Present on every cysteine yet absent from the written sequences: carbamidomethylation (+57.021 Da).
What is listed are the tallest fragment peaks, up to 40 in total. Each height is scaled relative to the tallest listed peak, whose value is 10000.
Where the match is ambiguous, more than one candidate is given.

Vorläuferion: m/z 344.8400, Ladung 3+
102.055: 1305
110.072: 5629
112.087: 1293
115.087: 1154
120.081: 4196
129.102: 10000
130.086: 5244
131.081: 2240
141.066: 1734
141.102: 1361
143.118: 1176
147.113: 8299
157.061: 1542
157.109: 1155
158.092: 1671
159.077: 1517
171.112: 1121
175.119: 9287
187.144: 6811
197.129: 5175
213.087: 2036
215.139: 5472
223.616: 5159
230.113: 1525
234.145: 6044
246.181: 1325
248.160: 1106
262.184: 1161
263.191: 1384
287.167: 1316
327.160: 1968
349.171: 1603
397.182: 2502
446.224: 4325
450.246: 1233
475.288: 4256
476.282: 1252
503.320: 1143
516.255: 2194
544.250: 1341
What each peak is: 102.055 immonium E | 110.072 immonium H | 112.087 immonium R-NH3 | 120.081 immonium F | 157.109 y1-H2O+ | 158.092 y1-NH3+ | 175.119 y1+
Candidate peptides:
- KMHFQEGR 60%

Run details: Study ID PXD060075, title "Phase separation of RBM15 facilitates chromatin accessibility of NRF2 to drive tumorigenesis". Species sampled: Homo sapiens. The study examines how the nascent RNA-binding protein RBM15 drives chromatin accessibility at NRF2 target genes in gastric and liver cancer cells. Proteins were immunoprecipitated from cancer cell lysates, separated by SDS-PAGE and identified by LC-MS/MS to find interaction partners such as WDR5. The peptides come from proteins digested with trypsin. Instrument: Q Exactive (fragmentation by HCD).